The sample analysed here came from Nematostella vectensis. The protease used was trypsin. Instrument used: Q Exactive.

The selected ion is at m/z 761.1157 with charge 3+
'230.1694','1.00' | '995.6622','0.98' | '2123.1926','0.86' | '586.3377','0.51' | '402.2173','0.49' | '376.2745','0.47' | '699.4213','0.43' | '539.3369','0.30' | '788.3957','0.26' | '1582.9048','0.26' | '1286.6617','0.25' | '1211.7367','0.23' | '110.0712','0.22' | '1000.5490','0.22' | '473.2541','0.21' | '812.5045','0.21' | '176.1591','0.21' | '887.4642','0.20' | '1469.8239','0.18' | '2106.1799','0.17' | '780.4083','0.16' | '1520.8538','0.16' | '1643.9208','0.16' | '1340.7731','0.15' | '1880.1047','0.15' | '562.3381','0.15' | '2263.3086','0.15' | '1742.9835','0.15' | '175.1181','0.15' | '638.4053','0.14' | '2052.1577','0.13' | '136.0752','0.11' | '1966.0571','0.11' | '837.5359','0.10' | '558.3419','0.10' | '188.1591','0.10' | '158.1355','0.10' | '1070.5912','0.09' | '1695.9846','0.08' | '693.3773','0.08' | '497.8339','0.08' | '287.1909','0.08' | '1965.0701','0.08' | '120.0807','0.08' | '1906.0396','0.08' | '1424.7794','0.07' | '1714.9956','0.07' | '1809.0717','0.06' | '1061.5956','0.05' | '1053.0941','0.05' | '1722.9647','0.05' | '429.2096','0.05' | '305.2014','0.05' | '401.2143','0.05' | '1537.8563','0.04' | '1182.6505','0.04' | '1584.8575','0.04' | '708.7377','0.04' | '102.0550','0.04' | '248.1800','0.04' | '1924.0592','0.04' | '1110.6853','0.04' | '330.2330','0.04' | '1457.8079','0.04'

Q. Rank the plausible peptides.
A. [+229.1629]-GDALILEETDK[+229.1629]VYK[+229.1629] (0.99)

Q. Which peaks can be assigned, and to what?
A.
immonium E 102.0550
immonium Y 136.0752
whole tag 230.1694
b1 287.1909
y1 376.2745
b2 402.2173
b3 473.2541
y2 539.3369
a4 558.3419
b4 586.3377
y3 638.4053
b5 699.4213
b6 812.5045
y4 995.6622
b8 1070.5912
y5 1110.6853
y6 1211.7367
b10 1286.6617
y7 1340.7731
y8 1469.8239
y9 1582.9048
b11 1643.9208
y10 1695.9846
a12 1714.9956
b12 1742.9835
y11 1809.0717
y12 1880.1047
b13 1906.0396

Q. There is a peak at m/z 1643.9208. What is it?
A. For m/z 1643.9208, the assignment is b11: the first 11 residues (GDALILEETDK), charge 1+.

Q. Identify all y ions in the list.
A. y1, y2, y3, y4, y5, y6, y7, y8, y9, y10, y11 and y12.

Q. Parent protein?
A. Peptidase M24 domain-containing protein (NEMVEDRAFT_v1g171629, A7SKM1), residues 56 to 69.

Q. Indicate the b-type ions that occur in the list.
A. b1, b2, b3, b4, b5, b6, b8, b10, b11, b12 and b13.